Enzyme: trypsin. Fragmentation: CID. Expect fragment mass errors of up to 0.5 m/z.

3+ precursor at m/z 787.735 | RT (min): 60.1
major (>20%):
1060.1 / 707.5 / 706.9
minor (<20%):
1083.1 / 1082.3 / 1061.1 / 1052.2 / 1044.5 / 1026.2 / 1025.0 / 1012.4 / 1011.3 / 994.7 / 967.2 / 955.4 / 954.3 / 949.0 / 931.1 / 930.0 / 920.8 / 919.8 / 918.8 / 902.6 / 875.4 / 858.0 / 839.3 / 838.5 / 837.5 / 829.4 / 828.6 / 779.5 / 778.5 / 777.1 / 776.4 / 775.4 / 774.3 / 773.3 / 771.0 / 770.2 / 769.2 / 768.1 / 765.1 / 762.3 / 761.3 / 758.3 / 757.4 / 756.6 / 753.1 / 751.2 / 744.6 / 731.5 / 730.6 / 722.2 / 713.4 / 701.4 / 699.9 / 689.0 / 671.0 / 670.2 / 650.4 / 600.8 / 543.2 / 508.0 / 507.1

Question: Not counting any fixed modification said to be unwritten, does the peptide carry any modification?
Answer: Yes; oxidation on M12.

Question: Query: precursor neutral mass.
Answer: That works out to 2360.183 Da: (m/z − 1.00728) × 3.

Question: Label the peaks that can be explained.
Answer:
y10^2+: 543.2
y11^2+: 600.8
y12^2+: 650.4
y13^2+: 699.9
y15^2+: 837.5
y16^2+: 918.8
y19^2+: 1060.1
y19^3+: 707.5
b9-H2O: 1044.5
y19-H2O^3+ or y19-NH3^3+: 701.4

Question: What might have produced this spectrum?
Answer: ELPNAYQFVVDM[+15.9949]PGVRPGEVK
Match probability: 98%
Other possibilities: none

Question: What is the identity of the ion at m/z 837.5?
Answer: You are looking at y15^2+ at m/z 837.5, which corresponds to the last 15 residues (QFVVDMPGVRPGEVK), charge 2+.

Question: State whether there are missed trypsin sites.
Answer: Missed sites: 0.

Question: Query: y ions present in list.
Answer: y10, y11, y12, y13, y15, y16 and y19.